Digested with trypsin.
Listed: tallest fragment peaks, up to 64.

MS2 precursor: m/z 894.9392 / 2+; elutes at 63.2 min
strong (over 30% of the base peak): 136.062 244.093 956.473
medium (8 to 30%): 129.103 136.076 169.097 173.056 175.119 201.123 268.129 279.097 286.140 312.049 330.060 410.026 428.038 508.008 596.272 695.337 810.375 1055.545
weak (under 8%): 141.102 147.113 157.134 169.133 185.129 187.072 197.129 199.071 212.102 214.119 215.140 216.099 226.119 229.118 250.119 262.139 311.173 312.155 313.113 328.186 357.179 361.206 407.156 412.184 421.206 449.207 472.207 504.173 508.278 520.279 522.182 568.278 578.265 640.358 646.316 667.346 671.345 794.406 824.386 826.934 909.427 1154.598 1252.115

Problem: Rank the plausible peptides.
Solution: DGAYDLVVPSTYFVDK
Probability: 0.99

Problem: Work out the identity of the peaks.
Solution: 147.113 (y1 +K), 262.139 (y2 +D), 361.206 (y3 +V), 508.278 (y4 +F), 671.345 (y5 +Y), 956.473 (y8 +PST), 1055.545 (y9 +V), 1154.598 (y10 +V), 173.056 (b2 +DG), 244.093 (b3 +A), 407.156 (b4 +Y), 522.182 (b5 +D), 129.103 (y1-H2O), 504.173 (b5-H2O), 216.099 (a3), 268.129 (internal-PST-H2O), 286.140 (internal-PST), 328.186 (internal-DLV), 412.184 (internal-TYF), 596.272 (internal-PSTYF), 695.337 (internal-PSTYFV), 136.076 (Y immonium)

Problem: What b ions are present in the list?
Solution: b2, b3, b4 and b5.

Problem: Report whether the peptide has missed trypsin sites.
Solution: The peptide contains none.

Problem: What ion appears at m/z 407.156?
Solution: You are looking at b4 at m/z 407.156, which corresponds to the first 4 residues (DGAY), charge 1+.

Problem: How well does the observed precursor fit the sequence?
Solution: Computed m/z 894.9382, giving +1.2 ppm error.